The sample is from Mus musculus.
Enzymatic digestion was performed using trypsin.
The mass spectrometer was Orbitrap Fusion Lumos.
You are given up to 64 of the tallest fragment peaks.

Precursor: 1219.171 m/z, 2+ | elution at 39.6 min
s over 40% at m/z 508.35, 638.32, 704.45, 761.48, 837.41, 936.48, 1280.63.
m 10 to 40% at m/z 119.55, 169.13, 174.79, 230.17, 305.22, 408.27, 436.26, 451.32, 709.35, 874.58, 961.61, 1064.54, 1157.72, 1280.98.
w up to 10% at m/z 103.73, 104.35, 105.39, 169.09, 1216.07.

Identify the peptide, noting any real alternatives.
[TMTpro]-MSDAQVQTDPVSIGPVGK[TMTpro] - 0.99

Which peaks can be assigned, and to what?
305.22: intact tag; 408.27: a1; 436.26: b1; 451.32: y1; 508.35: y2; 638.32: b3; 704.45: y4; 709.35: b4; 761.48: y5; 837.41: b5; 874.58: y6; 936.48: b6; 961.61: y7; 1064.54: b7; 1157.72: y9; 1280.63: b9

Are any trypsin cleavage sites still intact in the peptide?
Count: 0.

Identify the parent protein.
Breast carcinoma-amplified sequence 1 homolog (Bcas1, Q80YN3), residues 614 to 631.